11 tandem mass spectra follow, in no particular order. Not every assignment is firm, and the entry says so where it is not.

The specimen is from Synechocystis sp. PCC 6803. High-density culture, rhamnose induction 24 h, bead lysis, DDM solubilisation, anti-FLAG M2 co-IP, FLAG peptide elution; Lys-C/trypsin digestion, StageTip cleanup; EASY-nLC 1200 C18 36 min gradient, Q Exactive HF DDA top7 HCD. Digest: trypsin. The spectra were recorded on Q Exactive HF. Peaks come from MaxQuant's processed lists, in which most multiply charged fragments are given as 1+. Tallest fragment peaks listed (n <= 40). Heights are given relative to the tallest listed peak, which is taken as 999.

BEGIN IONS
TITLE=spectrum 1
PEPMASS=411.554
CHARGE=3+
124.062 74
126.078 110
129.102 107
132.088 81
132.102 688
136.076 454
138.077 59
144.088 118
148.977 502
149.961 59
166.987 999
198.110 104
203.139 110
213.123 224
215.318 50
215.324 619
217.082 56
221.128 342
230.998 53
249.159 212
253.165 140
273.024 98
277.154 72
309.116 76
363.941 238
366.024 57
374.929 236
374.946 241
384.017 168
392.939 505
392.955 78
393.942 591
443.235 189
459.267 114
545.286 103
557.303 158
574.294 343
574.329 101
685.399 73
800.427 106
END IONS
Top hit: IRTGEKDTEAI
Estimated confidence: fairly confident
Formula: C51H89N15O20
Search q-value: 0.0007
Protein match: Nitrogen regulatory protein P-II (glnB, Q55247)
Position in protein: 102-112
Ions assigned: 132.102 y1; 203.139 y2; 253.165 b2-NH3; 557.303 b5; 685.399 b6; 800.427 b7

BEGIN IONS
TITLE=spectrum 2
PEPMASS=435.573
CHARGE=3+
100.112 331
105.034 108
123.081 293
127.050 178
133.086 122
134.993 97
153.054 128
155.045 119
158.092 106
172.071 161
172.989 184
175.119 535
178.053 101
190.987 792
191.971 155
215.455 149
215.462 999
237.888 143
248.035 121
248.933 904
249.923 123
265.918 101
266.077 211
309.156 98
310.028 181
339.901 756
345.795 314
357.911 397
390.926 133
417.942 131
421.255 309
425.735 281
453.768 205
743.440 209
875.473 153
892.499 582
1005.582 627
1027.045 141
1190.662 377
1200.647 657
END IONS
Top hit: NGQITVRDFVR
Estimated confidence: confident
Formula: C56H93N19O17
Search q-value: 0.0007
Protein match: Phycobilisome rod-core linker polypeptide CpcG (cpcG, P73093)
Position in protein: 72-82
Ions assigned: 155.045 b2-NH3; 158.092 y1-NH3; 172.071 b2; 175.119 y1; 421.255 y3; 875.473 y7-NH3; 892.499 y7; 1005.582 y8; 1190.662 y10

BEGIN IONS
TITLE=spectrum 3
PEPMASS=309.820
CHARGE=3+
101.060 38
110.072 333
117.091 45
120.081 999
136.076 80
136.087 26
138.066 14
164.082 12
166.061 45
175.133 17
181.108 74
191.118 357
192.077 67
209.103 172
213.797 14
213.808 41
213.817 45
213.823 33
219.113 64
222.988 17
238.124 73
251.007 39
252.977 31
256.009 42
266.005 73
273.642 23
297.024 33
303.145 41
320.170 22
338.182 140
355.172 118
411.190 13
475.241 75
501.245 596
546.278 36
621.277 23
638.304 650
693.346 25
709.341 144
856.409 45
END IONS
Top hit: AFAHYRY
Estimated confidence: confident
Formula: C45H58N12O10
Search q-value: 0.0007
Protein match: Small ribosomal subunit protein uS7 (rpsG, P74229)
Position in protein: 150-156
Ions assigned: 110.072 immonium H; 120.081 immonium F; 136.076 immonium Y; 181.108 AH-CO internal; 191.118 a2; 209.103 AH internal; 219.113 b2; 320.170 y2-H2O; 338.182 y2; 355.172 y5++; 501.245 y3; 621.277 y4-NH3; 638.304 y4; 709.341 y5; 856.409 y6

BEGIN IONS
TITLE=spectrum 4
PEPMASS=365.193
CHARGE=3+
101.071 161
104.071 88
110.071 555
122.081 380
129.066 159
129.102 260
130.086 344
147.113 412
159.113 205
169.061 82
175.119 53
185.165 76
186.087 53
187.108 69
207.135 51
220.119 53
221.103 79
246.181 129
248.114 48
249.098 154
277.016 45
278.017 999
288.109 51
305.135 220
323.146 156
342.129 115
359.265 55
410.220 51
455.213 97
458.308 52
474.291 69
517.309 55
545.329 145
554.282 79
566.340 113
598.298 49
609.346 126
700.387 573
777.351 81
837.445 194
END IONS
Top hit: AGQHPEDLVK
Estimated confidence: confident
Formula: C47H76N14O16
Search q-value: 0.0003
Protein match: NAD(P)H-quinone oxidoreductase subunit I (ndhI, P26525)
Position in protein: 182-191
Ions assigned: 101.071 a2; 110.071 immonium H; 129.066 b2; 129.102 y1-H2O; 130.086 y1-NH3; 147.113 y1; 186.087 GQ internal; 246.181 y2; 323.146 GQH internal; 342.129 PED internal; 359.265 y3; 410.220 y7-H2O++; 455.213 PEDL internal; 474.291 y4; 554.282 PEDLV internal; 700.387 y6; 837.445 y7

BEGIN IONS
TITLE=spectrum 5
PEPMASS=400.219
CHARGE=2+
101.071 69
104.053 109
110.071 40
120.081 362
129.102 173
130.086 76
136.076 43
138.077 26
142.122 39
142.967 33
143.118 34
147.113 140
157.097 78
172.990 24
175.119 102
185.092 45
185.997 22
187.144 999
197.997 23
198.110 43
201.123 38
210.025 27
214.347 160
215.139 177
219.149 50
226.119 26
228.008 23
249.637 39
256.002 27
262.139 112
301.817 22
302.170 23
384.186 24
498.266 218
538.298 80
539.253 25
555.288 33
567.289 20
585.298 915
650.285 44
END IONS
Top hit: TISPPER
Estimated confidence: leaning
Ions assigned: 157.097 SP-CO internal; 175.119 y1; 185.092 SP internal; 187.144 a2; 201.123 IS internal; 215.139 b2; 249.637 y4++; 302.170 b3; 384.186 y3-NH3; 498.266 y4; 567.289 y5-H2O; 585.298 y5

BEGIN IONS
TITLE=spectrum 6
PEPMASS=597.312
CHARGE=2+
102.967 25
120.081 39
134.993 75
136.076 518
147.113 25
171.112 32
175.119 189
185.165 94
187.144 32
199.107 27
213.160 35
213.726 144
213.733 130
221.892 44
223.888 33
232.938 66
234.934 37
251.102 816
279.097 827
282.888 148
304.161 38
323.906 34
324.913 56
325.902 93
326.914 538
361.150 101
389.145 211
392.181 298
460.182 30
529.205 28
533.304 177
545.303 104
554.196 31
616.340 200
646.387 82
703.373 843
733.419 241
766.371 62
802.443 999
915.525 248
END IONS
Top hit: DYIVSALQER
Estimated confidence: confident
Formula: C52H84N14O18
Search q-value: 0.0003
Protein match: Sll0529 protein (sll0529, Q55517)
Position in protein: 326-335
Ions assigned: 136.076 immonium Y; 175.119 y1; 185.165 IV-CO internal; 213.160 IV internal; 251.102 a2; 279.097 b2; 304.161 y2; 392.181 b3; 545.303 y4; 616.340 y5; 703.373 y6; 802.443 y7; 915.525 y8

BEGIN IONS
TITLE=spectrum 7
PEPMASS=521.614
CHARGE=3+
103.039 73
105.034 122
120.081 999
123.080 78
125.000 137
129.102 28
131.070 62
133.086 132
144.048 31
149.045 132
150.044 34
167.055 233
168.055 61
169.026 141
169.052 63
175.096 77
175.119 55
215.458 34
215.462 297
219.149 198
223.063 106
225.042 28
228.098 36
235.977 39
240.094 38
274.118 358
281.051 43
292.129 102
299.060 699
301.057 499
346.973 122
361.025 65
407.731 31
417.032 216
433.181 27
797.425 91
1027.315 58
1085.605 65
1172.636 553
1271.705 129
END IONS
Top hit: GSFVSTGLPERVTGR
Estimated confidence: fairly confident
Formula: C67H111N21O22
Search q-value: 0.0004
Protein match: Slr2018 protein (slr2018, P73238)
Position in protein: 739-753
Ions assigned: 120.081 immonium F; 175.119 y1; 274.118 b3-H2O; 292.129 b3; 407.731 y7++; 797.425 y7-NH3; 1085.605 y10; 1172.636 y11; 1271.705 y12

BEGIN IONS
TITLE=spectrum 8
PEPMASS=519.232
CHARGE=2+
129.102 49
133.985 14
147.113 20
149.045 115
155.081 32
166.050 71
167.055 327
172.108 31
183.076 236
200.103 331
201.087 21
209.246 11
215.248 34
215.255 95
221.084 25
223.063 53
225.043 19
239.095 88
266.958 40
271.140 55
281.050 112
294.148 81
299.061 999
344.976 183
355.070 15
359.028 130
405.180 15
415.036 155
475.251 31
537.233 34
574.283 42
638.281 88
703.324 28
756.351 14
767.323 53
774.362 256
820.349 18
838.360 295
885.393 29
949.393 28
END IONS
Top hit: AQAETNEM(+15.99)K
Estimated confidence: confident
Formula: C40H68N12O18S
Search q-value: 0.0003
Protein match: Ribulose bisphosphate carboxylase large chain (cbbL, P54205)
Position in protein: 223-231
Ions assigned: 129.102 y1-H2O; 147.113 y1; 172.108 a2; 183.076 b2-NH3; 200.103 b2; 271.140 b3; 294.148 y2; 405.180 y3-H2O; 537.233 y4; 574.283 y5-CH4SO; 638.281 y5; 703.324 y6-CH4SO; 767.323 y6; 774.362 y7-CH4SO; 820.349 y7-H2O; 838.360 y7; 949.393 y8-NH3

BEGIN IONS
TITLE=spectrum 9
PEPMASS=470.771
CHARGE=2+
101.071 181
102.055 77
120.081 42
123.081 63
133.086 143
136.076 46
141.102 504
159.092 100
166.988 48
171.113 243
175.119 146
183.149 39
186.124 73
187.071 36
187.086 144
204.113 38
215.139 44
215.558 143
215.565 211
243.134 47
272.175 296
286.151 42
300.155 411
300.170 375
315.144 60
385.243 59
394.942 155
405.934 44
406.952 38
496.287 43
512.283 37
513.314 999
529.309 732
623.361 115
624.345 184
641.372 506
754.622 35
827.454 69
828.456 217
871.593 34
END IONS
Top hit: LWQPLQR
Estimated confidence: confident
Formula: C44H69N13O10
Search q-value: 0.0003
Protein match: Sll0602 protein (sll0602, Q55726)
Position in protein: 159-165
Ions assigned: 101.071 immonium Q; 159.092 immonium W; 175.119 y1; 272.175 a2; 286.151 y2-NH3; 300.170 b2; 315.144 WQ internal; 496.287 y4-NH3; 513.314 y4; 624.345 y5-NH3; 641.372 y5; 827.454 y6

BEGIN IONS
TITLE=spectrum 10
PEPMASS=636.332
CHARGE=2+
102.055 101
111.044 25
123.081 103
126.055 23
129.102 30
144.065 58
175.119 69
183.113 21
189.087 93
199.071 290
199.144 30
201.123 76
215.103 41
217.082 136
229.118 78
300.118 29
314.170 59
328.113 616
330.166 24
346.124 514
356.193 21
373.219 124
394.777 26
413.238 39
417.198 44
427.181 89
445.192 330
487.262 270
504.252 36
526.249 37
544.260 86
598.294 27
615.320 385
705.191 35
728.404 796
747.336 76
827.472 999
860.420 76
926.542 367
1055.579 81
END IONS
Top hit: DTEVVLQNPTR
Estimated confidence: confident
Formula: C53H90N16O20
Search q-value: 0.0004
Protein match: Cytochrome f (petA, P26287)
Position in protein: 283-293
Ions assigned: 102.055 immonium E; 175.119 y1; 189.087 a2; 199.071 b2-H2O; 199.144 VV internal; 201.123 EV-CO internal; 217.082 b2; 229.118 EV internal; 328.113 b3-H2O; 330.166 TEV internal; 346.124 b3; 356.193 y3-NH3; 373.219 y3; 417.198 a4; 427.181 b4-H2O; 445.192 b4; 487.262 y4; 526.249 b5-H2O; 544.260 b5; 598.294 y5-NH3; 615.320 y5; 728.404 y6; 827.472 y7; 926.542 y8; 1055.579 y9

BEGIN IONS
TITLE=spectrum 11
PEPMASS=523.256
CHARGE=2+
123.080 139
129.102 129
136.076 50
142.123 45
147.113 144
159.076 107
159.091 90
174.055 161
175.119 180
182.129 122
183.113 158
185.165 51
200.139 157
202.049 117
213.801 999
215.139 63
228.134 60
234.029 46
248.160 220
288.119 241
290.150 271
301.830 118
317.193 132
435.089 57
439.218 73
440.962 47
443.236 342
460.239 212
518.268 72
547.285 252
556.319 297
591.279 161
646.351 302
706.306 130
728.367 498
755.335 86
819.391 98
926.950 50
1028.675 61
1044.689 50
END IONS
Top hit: NLDHYLDR
Estimated confidence: tentative
Ions assigned: 136.076 immonium Y; 175.119 y1; 200.139 a2; 228.134 b2; 290.150 y2